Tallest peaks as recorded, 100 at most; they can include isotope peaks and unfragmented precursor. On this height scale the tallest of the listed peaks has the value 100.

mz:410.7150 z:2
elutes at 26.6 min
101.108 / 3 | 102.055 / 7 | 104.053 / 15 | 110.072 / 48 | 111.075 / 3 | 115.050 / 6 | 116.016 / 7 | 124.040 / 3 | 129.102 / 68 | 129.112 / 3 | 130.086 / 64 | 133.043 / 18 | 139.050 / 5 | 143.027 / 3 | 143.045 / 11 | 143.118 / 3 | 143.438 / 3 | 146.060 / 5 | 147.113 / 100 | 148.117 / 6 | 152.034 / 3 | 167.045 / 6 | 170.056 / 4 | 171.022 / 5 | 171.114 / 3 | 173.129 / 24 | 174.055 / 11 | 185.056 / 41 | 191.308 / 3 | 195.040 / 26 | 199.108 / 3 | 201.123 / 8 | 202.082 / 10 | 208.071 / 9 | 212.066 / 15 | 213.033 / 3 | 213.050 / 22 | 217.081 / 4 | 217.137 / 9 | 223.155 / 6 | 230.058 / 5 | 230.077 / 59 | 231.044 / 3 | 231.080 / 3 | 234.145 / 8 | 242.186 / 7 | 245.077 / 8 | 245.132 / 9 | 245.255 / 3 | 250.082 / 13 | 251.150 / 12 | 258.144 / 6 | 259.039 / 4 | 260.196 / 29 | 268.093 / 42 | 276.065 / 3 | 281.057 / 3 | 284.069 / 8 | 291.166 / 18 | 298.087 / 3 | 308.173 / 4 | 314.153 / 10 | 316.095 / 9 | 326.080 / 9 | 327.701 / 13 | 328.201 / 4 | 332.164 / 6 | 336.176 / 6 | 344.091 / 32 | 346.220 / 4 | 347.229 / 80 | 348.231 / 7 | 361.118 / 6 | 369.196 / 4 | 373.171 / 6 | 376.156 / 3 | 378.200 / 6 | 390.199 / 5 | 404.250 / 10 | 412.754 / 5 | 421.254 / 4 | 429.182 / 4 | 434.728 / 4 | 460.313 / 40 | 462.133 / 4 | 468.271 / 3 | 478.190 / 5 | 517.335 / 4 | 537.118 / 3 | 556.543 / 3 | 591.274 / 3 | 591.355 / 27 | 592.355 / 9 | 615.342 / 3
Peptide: DNMLSLK - secure, 98%
Mods: none; Molecular formula: C34H61N9O12S; Mass error: -0.7 ppm; Explained intensity: 56%; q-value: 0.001; Species: Salmo salar; Precursor neutral mass: 819.415 Da
Annotated peaks:
y1: 147.113
y2: 260.196
y3: 347.229
y4: 460.313
y5: 591.355
b2: 230.077
b3: 361.118
y1-H2O: 129.102
y1-NH3: 130.086
y2-H2O: 242.186
b2-H2O: 212.066
b2-NH3: 213.050
b3-NH3: 344.091
a2: 202.082
internal LS-CO: 173.129
internal LS: 201.123
internal ML-CO: 217.137
internal ML: 245.132
internal MLS-H2O: 314.153
internal MLS: 332.164
Imm-K: 101.108
Imm-M: 104.053
y1 M+1: 148.117
b2 M+1: 231.080
y3 M+1: 348.231
y5 M+1: 592.355

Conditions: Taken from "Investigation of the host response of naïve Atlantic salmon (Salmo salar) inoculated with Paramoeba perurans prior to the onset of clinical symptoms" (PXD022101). Sample from Salmo salar. Sample conditions: material: blood serum. Protease used: trypsin. The peptide ions were fragmented by HCD; the mass spectrometer was Q Exactive.